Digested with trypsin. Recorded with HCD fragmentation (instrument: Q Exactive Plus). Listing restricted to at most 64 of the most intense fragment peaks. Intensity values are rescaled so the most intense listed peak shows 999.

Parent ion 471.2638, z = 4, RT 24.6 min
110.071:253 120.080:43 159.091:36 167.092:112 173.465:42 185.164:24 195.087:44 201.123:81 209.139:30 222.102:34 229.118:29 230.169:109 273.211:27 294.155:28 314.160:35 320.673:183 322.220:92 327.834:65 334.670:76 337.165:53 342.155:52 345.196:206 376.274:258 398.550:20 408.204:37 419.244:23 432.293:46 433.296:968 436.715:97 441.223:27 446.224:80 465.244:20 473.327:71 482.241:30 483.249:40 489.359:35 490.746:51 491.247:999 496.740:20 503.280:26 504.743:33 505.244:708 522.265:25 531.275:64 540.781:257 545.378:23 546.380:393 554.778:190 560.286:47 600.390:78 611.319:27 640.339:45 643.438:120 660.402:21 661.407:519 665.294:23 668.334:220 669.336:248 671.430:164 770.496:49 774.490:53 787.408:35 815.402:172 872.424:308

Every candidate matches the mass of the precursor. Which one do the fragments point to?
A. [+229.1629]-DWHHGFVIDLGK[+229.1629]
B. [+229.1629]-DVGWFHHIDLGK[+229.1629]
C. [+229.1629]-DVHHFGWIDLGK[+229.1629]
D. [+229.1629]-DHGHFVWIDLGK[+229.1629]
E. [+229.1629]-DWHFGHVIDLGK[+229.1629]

[+229.1629]-DWHFGHVIDLGK[+229.1629], choice E. Count the b and y ions that match: 14 for A, 9 for B, 9 for C, 9 for D and 18 for E.

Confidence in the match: confident
Fragment annotation:
110.071  immonium H
120.080  immonium F
159.091  immonium W
167.092  internal GH-CO
195.087  internal GH
201.123  internal ID-CO
229.118  internal ID
230.169  tag ion
294.155  internal GHV
334.670  b3++
337.165  b6+++
342.155  internal HFG
345.196  b1+
376.274  y1+
408.204  b4++
433.296  y2+
436.715  b5++
441.223  internal FGHV
446.224  b9+++
465.244  internal HVID
503.280  a2+
505.244  b6++
531.275  b2+
546.380  y3+
554.778  b7++
611.319  b8++
640.339  a3+
661.407  y4+
668.334  b3+
774.490  y5+
787.408  a4+
815.402  b4+
872.424  b5+